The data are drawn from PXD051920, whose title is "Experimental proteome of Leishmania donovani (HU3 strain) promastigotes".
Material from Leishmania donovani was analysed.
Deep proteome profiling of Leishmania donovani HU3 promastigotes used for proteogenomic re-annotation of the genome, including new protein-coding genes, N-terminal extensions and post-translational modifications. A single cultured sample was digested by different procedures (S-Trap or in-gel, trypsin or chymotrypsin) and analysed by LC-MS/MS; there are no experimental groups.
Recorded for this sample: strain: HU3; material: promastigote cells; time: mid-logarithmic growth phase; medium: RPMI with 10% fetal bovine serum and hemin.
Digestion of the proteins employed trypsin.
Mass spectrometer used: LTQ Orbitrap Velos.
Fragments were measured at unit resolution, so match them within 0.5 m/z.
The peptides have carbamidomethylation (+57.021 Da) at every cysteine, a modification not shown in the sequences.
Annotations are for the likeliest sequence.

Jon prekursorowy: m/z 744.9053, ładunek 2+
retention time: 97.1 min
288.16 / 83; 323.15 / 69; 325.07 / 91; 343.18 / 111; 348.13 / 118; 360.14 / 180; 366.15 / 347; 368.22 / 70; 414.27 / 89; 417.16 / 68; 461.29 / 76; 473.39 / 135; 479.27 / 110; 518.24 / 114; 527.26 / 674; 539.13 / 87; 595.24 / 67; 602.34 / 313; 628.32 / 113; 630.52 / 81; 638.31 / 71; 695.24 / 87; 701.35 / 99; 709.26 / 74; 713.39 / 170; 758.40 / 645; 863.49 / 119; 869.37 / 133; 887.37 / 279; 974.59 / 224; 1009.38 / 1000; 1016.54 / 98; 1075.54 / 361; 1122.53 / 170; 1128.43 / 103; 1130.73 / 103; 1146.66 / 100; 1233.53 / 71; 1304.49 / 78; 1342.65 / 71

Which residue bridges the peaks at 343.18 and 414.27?
The observed gap, 71.09, agrees with the residue mass of alanine (A), 71.04.

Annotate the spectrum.
360.14 y3 | 473.39 y4 | 701.35 y6 | 758.40 y7 | 974.59 y9 | 1075.54 y10 | 1146.66 y11 | 1233.53 y12 | 1304.49 y13 | 709.26 y14^2 | 343.18 b4 | 414.27 b5 | 1016.54 b11 | 1342.65 b14 | 1128.43 y11-H2O | 325.07 b4-H2O | 713.39 b8-H2O | 602.34 y5 or b7 | 869.37 b10-H2O or y8-H2O | 887.37 y8 or b10

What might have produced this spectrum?
ALASATSEGVELNVK (99%)

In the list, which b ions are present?
b4, b5, b11 and b14.

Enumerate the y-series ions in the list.
y3, y4, y6, y7, y9, y10, y11, y12, y13 and y14.

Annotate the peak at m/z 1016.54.
What appears at m/z 1016.54 is b11, namely the first 11 residues (ALASATSEGVE), charge 1+.

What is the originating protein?
Proteasome subunit alpha type (LdCL_360022200, A0A3Q8IFZ3), residues 195 to 209; the same sequence is also encoded elsewhere (other genes: 1).